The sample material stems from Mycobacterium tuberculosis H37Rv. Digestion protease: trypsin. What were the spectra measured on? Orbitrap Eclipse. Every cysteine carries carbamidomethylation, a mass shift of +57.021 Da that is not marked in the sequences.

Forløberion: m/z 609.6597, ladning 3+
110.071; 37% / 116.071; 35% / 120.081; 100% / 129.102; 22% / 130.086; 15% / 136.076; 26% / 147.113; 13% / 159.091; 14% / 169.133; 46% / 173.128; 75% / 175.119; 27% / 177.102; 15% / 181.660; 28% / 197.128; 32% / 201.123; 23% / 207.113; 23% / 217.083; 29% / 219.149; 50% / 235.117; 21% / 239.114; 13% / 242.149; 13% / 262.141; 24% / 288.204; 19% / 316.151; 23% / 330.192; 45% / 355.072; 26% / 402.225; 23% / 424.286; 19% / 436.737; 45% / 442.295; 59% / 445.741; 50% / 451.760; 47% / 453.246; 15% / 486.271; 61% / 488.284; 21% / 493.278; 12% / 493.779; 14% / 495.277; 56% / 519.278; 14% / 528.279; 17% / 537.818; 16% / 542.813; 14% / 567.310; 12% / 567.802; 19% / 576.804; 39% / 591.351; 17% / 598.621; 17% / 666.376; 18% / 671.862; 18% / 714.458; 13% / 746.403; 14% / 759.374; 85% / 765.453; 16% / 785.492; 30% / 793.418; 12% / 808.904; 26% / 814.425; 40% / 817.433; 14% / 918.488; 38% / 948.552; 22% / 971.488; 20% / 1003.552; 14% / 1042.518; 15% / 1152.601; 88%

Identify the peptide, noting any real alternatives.
VFSEVIPHTASIEEIR
Est. probability: 0.99

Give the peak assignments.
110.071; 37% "Imm-H" / 116.071; 35% "n/a" / 120.081; 100% "Imm-F" / 129.102; 22% "n/a" / 130.086; 15% "n/a" / 136.076; 26% "n/a" / 147.113; 13% "n/a" / 159.091; 14% "n/a" / 169.133; 46% "n/a" / 173.128; 75% "n/a" / 175.119; 27% "y1" / 177.102; 15% "n/a" / 181.660; 28% "n/a" / 197.128; 32% "n/a" / 201.123; 23% "n/a" / 207.113; 23% "n/a" / 217.083; 29% "n/a" / 219.149; 50% "a2" / 235.117; 21% "n/a" / 239.114; 13% "n/a" / 242.149; 13% "n/a" / 262.141; 24% "n/a" / 288.204; 19% "y2" / 316.151; 23% "SEV internal" / 330.192; 45% "y5^2" / 355.072; 26% "n/a" / 402.225; 23% "n/a" / 424.286; 19% "n/a" / 436.737; 45% "n/a" / 442.295; 59% "n/a" / 445.741; 50% "n/a" / 451.760; 47% "n/a" / 453.246; 15% "n/a" / 486.271; 61% "n/a" / 488.284; 21% "n/a" / 493.278; 12% "n/a" / 493.779; 14% "n/a" / 495.277; 56% "n/a" / 519.278; 14% "y9-18^2" / 528.279; 17% "y9^2" / 537.818; 16% "n/a" / 542.813; 14% "n/a" / 567.310; 12% "n/a" / 567.802; 19% "y10-18^2" / 576.804; 39% "y10^2" / 591.351; 17% "n/a" / 598.621; 17% "n/a" / 666.376; 18% "n/a" / 671.862; 18% "n/a" / 714.458; 13% "n/a" / 746.403; 14% "y6" / 759.374; 85% "n/a" / 765.453; 16% "n/a" / 785.492; 30% "n/a" / 793.418; 12% "n/a" / 808.904; 26% "n/a" / 814.425; 40% "n/a" / 817.433; 14% "y7" / 918.488; 38% "y8" / 948.552; 22% "n/a" / 971.488; 20% "n/a" / 1003.552; 14% "n/a" / 1042.518; 15% "n/a" / 1152.601; 88% "y10"

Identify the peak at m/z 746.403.
The m/z 746.403 peak is y6, meaning the last 6 residues (SIEEIR), charge 1+.

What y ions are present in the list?
y1, y2, y5, y6, y7, y8, y9 and y10.

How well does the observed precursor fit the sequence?
Theory gives m/z 609.6597; the error is then -0.1 ppm.

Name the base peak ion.
m/z 120.081 is identified as Imm-F, representing the immonium ion of phenylalanine.